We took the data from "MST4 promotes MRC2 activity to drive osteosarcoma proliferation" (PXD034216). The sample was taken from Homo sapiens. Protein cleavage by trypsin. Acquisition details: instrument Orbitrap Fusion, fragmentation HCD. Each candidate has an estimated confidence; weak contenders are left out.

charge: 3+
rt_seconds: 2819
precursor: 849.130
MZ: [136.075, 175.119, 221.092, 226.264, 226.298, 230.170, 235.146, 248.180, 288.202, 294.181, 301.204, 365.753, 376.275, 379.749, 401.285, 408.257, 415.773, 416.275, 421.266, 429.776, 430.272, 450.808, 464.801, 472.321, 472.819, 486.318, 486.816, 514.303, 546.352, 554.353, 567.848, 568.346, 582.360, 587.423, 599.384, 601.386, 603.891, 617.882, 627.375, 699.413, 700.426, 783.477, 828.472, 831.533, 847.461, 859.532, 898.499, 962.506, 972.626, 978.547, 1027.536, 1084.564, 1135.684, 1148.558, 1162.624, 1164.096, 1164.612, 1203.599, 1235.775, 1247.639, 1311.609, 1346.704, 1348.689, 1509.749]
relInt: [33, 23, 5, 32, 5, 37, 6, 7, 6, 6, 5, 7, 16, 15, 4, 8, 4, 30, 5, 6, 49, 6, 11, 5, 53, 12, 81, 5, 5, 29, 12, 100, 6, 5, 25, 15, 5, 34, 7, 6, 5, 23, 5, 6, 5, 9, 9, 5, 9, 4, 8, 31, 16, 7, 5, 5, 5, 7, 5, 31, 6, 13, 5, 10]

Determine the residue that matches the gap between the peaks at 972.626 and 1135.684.
A difference of 163.058 is observed; it matches tyrosine (Y), residue mass 163.063.

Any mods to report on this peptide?
Yes, report a TMT 6/10/11-plex tag on the N-terminus, a TMT 6/10/11-plex tag on K1 and oxidation on M12.

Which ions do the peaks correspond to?
mz,ion
175.119,y1
288.202,y2
401.285,y3
599.384,y5
700.426,y6
847.461,y7
962.506,y8
1148.558,y10
1311.609,y11
587.423,b1
379.749,b3^2+
859.532,b4
430.272,b4^2+
972.626,b5
486.816,b5^2+
1135.684,b6
568.346,b6^2+
617.882,b7^2+
699.413,b8^2+
582.360,y5-NH3
898.499,y8-CH4SO
1027.536,y9-CH4SO
1084.564,y10-CH4SO
1509.749,y13-CH4SO
421.266,b4-H2O^2+
221.092,internal-YG
136.075,imm. Y
230.170,cleaved tag

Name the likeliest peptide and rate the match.
- (tmt)-K(tmt)GNTLYVYGEDM(ox)TPTLLR (prob. 0.99)

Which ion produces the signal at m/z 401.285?
The ion at m/z 401.285 is y3, corresponding to the last 3 residues (LLR), charge 1+.

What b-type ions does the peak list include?
b1, b3, b4, b5, b6, b7 and b8.